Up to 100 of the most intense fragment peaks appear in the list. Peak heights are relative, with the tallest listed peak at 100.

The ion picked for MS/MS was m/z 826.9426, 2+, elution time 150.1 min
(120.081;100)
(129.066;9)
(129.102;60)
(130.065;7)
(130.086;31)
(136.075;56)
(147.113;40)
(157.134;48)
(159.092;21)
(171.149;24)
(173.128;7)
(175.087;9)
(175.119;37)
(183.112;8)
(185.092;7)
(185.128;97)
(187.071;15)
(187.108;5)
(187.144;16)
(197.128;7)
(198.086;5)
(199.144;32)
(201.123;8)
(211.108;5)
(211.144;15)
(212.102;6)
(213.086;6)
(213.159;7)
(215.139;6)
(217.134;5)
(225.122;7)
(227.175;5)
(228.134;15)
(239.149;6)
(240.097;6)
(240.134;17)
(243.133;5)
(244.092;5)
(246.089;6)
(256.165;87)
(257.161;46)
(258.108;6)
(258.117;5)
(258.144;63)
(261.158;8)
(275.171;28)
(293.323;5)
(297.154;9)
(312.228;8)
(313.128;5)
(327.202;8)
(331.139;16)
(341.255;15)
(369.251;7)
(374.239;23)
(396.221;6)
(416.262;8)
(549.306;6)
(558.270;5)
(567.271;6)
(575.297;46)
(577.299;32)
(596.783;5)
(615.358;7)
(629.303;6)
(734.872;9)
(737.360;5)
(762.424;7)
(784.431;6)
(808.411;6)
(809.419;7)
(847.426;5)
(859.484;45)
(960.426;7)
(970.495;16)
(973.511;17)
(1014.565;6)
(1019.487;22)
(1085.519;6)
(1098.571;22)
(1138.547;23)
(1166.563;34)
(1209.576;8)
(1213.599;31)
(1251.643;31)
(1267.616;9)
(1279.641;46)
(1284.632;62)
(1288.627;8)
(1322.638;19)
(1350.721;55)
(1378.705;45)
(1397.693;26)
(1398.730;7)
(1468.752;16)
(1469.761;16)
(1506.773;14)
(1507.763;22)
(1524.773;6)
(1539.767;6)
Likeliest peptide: unassigned
Measured neutral mass: 1651.871 Da

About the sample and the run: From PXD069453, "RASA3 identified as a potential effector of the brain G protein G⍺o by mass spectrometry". The origin of the sample is Mus musculus. The study asks whether activated Gαo directly binds effector proteins in the brain. Gαo complexes were immunopurified from mouse brain lysates pretreated with GDP or GTPγS, with control IgG immunoprecipitations as negative controls, in triplicate, and analysed by LC-MS/MS to find proteins enriched with active Gαo. Conditions of this sample: material: whole brain lysate immunoprecipitate; treatment: anti-Gαo IP, GTPγS; dose: 100 µM nucleotide; extract: gel plug in-gel tryptic digest. Protein cleavage by trypsin. Tandem mass spectra were obtained on Q Exactive Plus.